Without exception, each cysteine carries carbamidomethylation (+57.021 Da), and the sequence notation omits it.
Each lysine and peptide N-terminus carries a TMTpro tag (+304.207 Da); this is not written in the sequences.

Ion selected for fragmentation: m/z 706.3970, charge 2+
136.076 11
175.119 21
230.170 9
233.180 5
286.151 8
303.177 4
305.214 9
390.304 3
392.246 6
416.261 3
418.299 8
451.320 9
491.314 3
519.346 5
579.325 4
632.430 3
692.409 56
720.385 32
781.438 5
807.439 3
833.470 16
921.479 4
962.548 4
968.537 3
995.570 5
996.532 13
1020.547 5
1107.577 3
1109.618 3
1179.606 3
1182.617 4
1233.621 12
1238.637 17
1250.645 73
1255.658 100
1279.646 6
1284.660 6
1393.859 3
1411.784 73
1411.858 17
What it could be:
1. SVNDLYIQR, confident
Modified residues: only the fixed ones | Chemical formula: C56[13C]7H103N15[15N]2O19 | Monoisotopic mass: 1410.7792 Da | Error: +0.2 ppm | Explained intensity: 48% | Cleavages seen: 8 of 8 | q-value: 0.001 | Protein: Heparin cofactor 2 (SERPIND1, A0A9F2R8N1) | Protein positions: 216-224 | Taxon: Python bivittatus | Observed mass: 1410.779 Da | Residues whose order the peaks leave open: none
Matched peaks: {"prec": 1411.78, "y5": 692.41, "b4": 720.39, "y1": 175.12, "b5": 833.47, "b6": 996.53, "imm. Y": 136.08, "cleaved tag": 305.21, "y2-NH3": 286.15, "b1": 392.25, "y8": 1020.55, "y4": 579.33, "y7": 921.48, "y2": 303.18, "y6": 807.44, "y3": 416.26, "b2": 491.31, "a6": 968.54, "b7": 1109.62}

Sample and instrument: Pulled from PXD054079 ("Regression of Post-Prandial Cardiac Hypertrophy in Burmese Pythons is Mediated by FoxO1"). Derived from Python bivittatus. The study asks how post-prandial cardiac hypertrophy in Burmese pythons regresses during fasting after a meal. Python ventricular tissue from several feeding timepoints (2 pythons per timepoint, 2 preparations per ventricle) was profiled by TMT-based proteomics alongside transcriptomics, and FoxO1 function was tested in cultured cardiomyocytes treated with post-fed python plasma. Recorded for this sample: material: heart ventricle tissue; mixed: pooled feeding timepoints (TMT multiplex). Proteins were subjected to digestion with trypsin. Instrument = Q Exactive HF-X. Fragments with a clear isotope pattern were recalculated as singly charged ions.